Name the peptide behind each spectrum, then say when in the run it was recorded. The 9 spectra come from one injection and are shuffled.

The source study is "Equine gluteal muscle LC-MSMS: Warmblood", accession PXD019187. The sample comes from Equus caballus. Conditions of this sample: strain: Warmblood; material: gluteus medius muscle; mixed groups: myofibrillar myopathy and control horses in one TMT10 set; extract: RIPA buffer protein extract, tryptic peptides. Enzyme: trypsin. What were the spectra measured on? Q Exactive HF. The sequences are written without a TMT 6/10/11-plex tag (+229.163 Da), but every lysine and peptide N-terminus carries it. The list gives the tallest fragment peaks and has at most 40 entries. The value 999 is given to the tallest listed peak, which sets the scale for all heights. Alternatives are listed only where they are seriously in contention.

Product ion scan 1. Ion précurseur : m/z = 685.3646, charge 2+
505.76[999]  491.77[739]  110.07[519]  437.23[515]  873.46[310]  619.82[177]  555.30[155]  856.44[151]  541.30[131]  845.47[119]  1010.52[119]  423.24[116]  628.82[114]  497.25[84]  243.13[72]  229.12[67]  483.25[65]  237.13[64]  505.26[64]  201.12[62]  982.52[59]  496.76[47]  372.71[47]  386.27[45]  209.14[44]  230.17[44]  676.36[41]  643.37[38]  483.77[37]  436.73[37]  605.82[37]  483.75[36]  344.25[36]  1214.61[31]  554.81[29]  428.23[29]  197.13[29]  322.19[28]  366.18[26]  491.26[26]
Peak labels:
m/z 386.27: b1
m/z 643.37: b3
m/z 372.71: b4^2
m/z 873.46: b5
m/z 437.23: b5^2
m/z 1010.52: b6
m/z 505.76: b6^2
m/z 555.30: b7^2
m/z 619.82: b8^2
m/z 243.13: y2-H2O
m/z 856.44: b5-NH3
m/z 428.23: b5-H2O^2
m/z 496.76: b6-H2O^2
m/z 497.25: b6-NH3^2
m/z 845.47: a5
m/z 982.52: a6
m/z 676.36: precursor-H2O^2
m/z 201.12: internal VE-CO
m/z 209.14: internal HV-CO
m/z 229.12: internal VE
m/z 237.13: internal HV
m/z 366.18: internal EHV
m/z 110.07: imm H
m/z 230.17: tag ion
Proposed sequence: RQETEHVEL [almost certain]
RT: 33.9 min

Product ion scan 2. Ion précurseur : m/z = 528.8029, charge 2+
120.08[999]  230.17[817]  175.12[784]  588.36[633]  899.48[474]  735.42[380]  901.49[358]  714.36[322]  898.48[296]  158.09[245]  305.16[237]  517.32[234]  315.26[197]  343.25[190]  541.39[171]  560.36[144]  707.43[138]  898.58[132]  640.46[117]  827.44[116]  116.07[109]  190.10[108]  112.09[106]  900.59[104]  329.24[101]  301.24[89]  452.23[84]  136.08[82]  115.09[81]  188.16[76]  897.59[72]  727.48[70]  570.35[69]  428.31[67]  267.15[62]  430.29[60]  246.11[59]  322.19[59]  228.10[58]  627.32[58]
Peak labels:
m/z 175.12: y1
m/z 322.19: y2
m/z 627.32: y5
m/z 714.36: y6
m/z 343.25: b1
m/z 430.29: b2
m/z 517.32: b3
m/z 588.36: b4
m/z 735.42: b5
m/z 158.09: y1-NH3
m/z 305.16: y2-NH3
m/z 452.23: y3-NH3
m/z 570.35: b4-H2O
m/z 315.26: a1
m/z 560.36: a4
m/z 707.43: a5
m/z 228.10: internal SSA-H2O
m/z 246.11: internal SSA
m/z 112.09: imm R-NH3
m/z 120.08: imm F
m/z 230.17: tag ion
Proposed sequence: ISSAFFR [almost certain]
RT: 66.0 min

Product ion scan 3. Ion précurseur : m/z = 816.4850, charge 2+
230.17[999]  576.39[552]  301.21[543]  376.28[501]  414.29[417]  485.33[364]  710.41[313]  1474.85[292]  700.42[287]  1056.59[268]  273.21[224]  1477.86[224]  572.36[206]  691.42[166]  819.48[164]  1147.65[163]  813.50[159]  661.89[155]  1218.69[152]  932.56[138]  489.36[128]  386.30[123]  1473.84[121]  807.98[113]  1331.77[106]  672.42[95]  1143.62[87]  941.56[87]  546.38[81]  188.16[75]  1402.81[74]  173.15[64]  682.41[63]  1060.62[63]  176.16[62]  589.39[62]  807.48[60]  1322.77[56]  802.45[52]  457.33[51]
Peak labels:
m/z 376.28: y1
m/z 489.36: y2
m/z 576.39: y3
m/z 691.42: y4
m/z 819.48: y5
m/z 932.56: y6
m/z 1060.62: y7
m/z 1147.65: y8
m/z 1218.69: y9
m/z 1331.77: y10
m/z 301.21: b1
m/z 414.29: b2
m/z 485.33: b3
m/z 572.36: b4
m/z 700.42: b5
m/z 813.50: b6
m/z 941.56: b7
m/z 1056.59: b8
m/z 1143.62: b9
m/z 802.45: y5-NH3
m/z 682.41: b5-H2O
m/z 273.21: a1
m/z 386.30: a2
m/z 457.33: a3
m/z 672.42: a5
m/z 807.48: precursor-H2O^2
m/z 807.98: precursor-NH3^2
m/z 230.17: tag ion
Proposed sequence: ALASQLQDSLK [almost certain]
RT: 65.7 min

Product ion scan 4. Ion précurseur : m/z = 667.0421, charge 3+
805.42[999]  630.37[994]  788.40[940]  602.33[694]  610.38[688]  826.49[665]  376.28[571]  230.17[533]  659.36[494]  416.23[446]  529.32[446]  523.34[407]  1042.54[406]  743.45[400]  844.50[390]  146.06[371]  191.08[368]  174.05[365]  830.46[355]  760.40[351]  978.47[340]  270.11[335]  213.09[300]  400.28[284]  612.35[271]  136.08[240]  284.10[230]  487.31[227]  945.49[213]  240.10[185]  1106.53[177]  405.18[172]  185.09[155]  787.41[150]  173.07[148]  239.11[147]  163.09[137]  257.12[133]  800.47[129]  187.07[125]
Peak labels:
m/z 376.28: y1
m/z 523.34: y2
m/z 610.38: y3
m/z 830.46: y5
m/z 945.49: y6
m/z 1042.54: y7
m/z 416.23: b2
m/z 529.32: b3
m/z 630.37: b4
m/z 743.45: b5
m/z 844.50: b6
m/z 612.35: b4-H2O
m/z 826.49: b6-H2O
m/z 185.09: internal PD-CO
m/z 213.09: internal PD
m/z 270.11: internal PDG
m/z 136.08: imm Y
m/z 230.17: tag ion
Proposed sequence: ADLTITLPDGYSFK [almost certain]
RT: 86.7 min

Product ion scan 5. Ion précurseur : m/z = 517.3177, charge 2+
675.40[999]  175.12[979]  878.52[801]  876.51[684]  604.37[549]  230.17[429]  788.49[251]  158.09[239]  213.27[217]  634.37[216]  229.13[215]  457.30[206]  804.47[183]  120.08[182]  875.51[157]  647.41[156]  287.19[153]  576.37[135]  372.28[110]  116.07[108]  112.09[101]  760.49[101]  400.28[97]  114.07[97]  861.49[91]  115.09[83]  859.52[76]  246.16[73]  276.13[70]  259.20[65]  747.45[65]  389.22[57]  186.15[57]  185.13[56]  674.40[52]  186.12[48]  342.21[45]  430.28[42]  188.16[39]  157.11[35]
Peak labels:
m/z 175.12: y1
m/z 246.16: y2
m/z 430.28: y4
m/z 634.37: y6
m/z 747.45: y7
m/z 287.19: b1
m/z 400.28: b2
m/z 457.30: b3
m/z 604.37: b4
m/z 675.40: b5
m/z 788.49: b6
m/z 859.52: b7
m/z 157.11: y1-H2O
m/z 158.09: y1-NH3
m/z 229.13: y2-NH3
m/z 342.21: y3-NH3
m/z 259.20: a1
m/z 372.28: a2
m/z 576.37: a4
m/z 647.41: a5
m/z 760.49: a6
m/z 185.13: internal AI
m/z 276.13: internal GFA
m/z 389.22: internal IGFA
m/z 112.09: imm R-NH3
m/z 120.08: imm F
m/z 230.17: tag ion
Proposed sequence: GIGFAIAR [almost certain]
RT: 59.5 min

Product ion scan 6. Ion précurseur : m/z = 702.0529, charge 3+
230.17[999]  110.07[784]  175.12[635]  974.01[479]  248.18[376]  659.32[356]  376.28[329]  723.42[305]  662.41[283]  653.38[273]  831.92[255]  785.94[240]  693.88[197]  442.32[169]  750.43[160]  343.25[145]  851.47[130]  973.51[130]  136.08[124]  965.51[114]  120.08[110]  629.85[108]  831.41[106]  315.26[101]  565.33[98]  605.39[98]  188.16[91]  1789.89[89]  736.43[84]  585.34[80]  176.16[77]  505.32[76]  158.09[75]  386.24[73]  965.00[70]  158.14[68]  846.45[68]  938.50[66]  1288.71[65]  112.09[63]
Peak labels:
m/z 175.12: y1
m/z 846.45: y7
m/z 723.42: y10^2
m/z 659.32: b4
m/z 565.33: b6^2
m/z 629.85: b7^2
m/z 693.88: b8^2
m/z 750.43: b9^2
m/z 785.94: b10^2
m/z 851.47: b11^2
m/z 158.09: y1-NH3
m/z 112.09: imm R-NH3
m/z 230.17: tag ion
Proposed sequence: GQEDLKEQLAMVER [almost certain]
RT: 65.0 min

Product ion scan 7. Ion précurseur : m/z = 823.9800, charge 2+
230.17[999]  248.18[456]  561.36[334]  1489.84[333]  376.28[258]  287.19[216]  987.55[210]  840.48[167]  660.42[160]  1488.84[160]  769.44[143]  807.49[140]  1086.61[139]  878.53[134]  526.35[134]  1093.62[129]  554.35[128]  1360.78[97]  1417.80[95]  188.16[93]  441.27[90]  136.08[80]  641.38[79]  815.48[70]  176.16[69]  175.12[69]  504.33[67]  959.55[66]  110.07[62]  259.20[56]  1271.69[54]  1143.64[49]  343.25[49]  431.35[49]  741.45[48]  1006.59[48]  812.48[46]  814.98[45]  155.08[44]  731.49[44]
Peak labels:
m/z 376.28: y1
m/z 504.33: y2
m/z 561.36: y3
m/z 660.42: y4
m/z 807.49: y5
m/z 878.53: y6
m/z 1006.59: y7
m/z 1093.62: y8
m/z 1360.78: y11
m/z 287.19: b1
m/z 441.27: b3
m/z 554.35: b4
m/z 641.38: b5
m/z 769.44: b6
m/z 840.48: b7
m/z 987.55: b8
m/z 1086.61: b9
m/z 1143.64: b10
m/z 1271.69: b11
m/z 259.20: a1
m/z 526.35: a4
m/z 741.45: a6
m/z 812.48: a7
m/z 959.55: a8
m/z 814.98: precursor-H2O^2
m/z 815.48: precursor-NH3^2
m/z 155.08: internal PG
m/z 230.17: tag ion
Proposed sequence: GPGLSQAFVGQK [almost certain]
RT: 59.7 min

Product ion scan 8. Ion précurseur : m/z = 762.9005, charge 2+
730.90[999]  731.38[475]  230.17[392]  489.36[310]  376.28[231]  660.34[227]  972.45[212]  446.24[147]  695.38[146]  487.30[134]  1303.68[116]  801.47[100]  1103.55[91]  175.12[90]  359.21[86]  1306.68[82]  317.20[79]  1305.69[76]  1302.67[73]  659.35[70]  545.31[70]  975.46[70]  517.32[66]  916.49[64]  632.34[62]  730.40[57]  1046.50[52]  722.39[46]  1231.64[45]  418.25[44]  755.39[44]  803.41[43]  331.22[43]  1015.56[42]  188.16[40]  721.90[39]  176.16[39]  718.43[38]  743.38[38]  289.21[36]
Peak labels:
m/z 376.28: y1
m/z 489.36: y2
m/z 718.43: y4
m/z 317.20: b1
m/z 446.24: b2
m/z 545.31: b3
m/z 660.34: b4
m/z 801.47: y5-CH4SO
m/z 916.49: y6-CH4SO
m/z 1015.56: y7-CH4SO
m/z 743.38: b5-CH4SO
m/z 972.45: b7-CH4SO
m/z 289.21: a1
m/z 418.25: a2
m/z 517.32: a3
m/z 632.34: a4
m/z 730.90: precursor-CH4SO^2
m/z 230.17: tag ion
Proposed sequence: SEVDM(+15.99)NDIK [almost certain]
RT: 42.9 min

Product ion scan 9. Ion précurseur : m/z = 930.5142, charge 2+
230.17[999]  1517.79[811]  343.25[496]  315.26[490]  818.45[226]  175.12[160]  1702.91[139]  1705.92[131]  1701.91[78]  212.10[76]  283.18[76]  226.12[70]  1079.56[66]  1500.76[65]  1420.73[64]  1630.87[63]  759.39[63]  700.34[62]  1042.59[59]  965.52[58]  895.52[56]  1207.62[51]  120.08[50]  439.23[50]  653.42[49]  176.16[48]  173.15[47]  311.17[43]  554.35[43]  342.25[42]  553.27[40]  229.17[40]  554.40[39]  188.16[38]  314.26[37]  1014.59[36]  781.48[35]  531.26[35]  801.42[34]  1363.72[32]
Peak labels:
m/z 175.12: y1
m/z 818.45: y7
m/z 965.52: y8
m/z 1079.56: y9
m/z 1207.62: y10
m/z 1363.72: y12
m/z 1420.73: y13
m/z 1517.79: y14
m/z 759.39: y14^2
m/z 343.25: b1
m/z 554.35: b4
m/z 653.42: b5
m/z 781.48: b6
m/z 895.52: b7
m/z 1042.59: b8
m/z 801.42: y7-NH3
m/z 1500.76: y14-NH3
m/z 315.26: a1
m/z 1014.59: a8
m/z 212.10: internal PGG
m/z 226.12: internal PQ
m/z 311.17: internal PGGV
m/z 439.23: internal PGGVQ
m/z 531.26: internal PQFSA
m/z 553.27: internal PGGVQN
m/z 120.08: imm F
m/z 230.17: tag ion
Proposed sequence: LPGGVQNFPQFSALR [almost certain]
RT: 80.9 min